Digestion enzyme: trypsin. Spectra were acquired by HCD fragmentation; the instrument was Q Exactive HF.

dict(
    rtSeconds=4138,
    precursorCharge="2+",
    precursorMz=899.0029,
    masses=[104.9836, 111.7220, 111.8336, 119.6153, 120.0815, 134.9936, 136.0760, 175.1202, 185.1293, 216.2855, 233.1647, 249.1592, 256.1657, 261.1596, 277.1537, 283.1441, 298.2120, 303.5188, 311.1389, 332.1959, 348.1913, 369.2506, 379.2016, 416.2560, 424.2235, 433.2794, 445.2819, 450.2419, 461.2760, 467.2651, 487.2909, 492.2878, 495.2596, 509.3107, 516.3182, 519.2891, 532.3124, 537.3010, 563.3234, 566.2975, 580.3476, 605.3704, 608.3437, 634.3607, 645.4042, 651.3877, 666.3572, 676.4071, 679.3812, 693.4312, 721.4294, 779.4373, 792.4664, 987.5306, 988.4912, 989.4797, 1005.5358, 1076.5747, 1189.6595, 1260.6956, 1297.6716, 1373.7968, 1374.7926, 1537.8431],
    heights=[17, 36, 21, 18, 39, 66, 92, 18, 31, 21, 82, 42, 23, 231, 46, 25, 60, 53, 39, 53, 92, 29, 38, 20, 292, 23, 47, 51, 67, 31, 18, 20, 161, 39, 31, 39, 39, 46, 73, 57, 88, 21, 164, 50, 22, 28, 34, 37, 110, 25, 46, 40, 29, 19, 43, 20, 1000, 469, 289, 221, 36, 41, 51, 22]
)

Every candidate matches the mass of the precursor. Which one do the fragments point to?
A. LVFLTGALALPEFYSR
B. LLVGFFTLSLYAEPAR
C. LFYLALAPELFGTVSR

Option C, LFYLALAPELFGTVSR. Matched b and y ions by option: 1 for A, 1 for B and 13 for C.

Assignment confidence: 99%
Interpreted peaks: F immonium (120.0815); Y immonium (136.0760); y1 (175.1202); internal LA (185.1293); a2 (233.1647); internal YL-CO (249.1592); internal ALA (256.1657); b2 (261.1596); internal YL (277.1537); internal FY-CO (283.1441); internal LAL (298.2120); internal FY (311.1389); internal YLA (348.1913); internal LALA (369.2506); b3 (424.2235); internal YLAL (461.2760); internal FYLA (495.2596); y5 (519.2891); a5 (580.3476); b5 (608.3437); y6 (666.3572); a6 (693.4312); b6 (721.4294); y7 (779.4373); b7 (792.4664); y9-H2O (987.5306); y9 (1005.5358); y10 (1076.5747); y11 (1189.6595); y12 (1260.6956)